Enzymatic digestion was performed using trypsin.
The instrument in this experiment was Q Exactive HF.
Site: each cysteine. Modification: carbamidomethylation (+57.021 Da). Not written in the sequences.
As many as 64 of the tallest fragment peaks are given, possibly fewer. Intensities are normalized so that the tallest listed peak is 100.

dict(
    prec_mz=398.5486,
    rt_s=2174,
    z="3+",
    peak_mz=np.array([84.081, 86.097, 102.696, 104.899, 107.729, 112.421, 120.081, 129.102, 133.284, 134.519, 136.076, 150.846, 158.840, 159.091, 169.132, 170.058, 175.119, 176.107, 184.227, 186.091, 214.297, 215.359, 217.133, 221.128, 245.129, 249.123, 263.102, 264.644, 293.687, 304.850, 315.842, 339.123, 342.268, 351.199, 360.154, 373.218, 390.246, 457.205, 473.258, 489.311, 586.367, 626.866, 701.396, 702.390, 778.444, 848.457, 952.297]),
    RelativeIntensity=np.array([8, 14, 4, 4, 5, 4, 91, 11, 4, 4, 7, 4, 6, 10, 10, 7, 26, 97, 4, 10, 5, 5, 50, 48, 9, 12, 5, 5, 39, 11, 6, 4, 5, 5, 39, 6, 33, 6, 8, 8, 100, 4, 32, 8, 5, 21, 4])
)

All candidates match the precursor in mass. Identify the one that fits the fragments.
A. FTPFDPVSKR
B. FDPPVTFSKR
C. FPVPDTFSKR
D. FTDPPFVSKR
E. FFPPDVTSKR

A.

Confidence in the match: 0.99
Fragment ions: 586.367 y(5), 120.081 imm F, 217.133 int(PF-CO), 221.128 a(2), 360.154 int(PFD), 293.687 y(5)++, 390.246 y(3), 701.396 y(6), 175.119 y(1), 848.457 y(7), 249.123 b(2), 245.129 int(PF), 489.311 y(4), 84.081 imm K-NH3, 473.258 y(8)++, 373.218 y(3)-NH3, 315.842 y(8)+++, 457.205 int(PFDP), 351.199 y(6)++, 263.102 int(FD)